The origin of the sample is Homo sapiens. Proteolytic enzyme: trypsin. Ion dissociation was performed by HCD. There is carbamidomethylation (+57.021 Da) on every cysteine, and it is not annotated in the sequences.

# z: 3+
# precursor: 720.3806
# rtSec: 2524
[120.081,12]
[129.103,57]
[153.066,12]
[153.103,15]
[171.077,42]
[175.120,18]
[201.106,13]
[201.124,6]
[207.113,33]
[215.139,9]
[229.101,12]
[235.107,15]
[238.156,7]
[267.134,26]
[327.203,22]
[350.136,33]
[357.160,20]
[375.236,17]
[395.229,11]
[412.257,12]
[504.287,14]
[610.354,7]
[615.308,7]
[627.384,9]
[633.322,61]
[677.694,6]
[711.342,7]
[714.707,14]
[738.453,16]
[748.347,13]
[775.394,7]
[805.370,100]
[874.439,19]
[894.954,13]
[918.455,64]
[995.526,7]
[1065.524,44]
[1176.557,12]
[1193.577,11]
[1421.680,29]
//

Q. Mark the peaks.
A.
- 175.12: y1+
- 375.24: y3+
- 633.32: y5+
- 748.35: y6+
- 805.37: y7+
- 918.46: y8+
- 1065.52: y9+
- 1193.58: y10+
- 1421.68: y12+
- 711.34: y12++
- 775.39: y13++
- 610.35: b5+
- 738.45: b6+
- 615.31: y5-H2O+
- 1176.56: y10-NH3+
- 714.71: precursor-NH3+++
- 201.11: internal PM-CO
- 201.12: internal TV
- 229.10: internal PM
- 357.16: internal PMQ
- 120.08: F immonium

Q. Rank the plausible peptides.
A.
* [Carbamyl]-N[Deamidated]LKPIKPMQFLGDEETVR - 99%

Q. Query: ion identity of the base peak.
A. m/z 805.370 is identified as y7+, representing the last 7 residues (GDEETVR), charge 1+.

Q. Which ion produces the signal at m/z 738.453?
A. The ion observed at m/z 738.453 is b6+. It represents the first 6 residues (NLKPIK), charge 1+.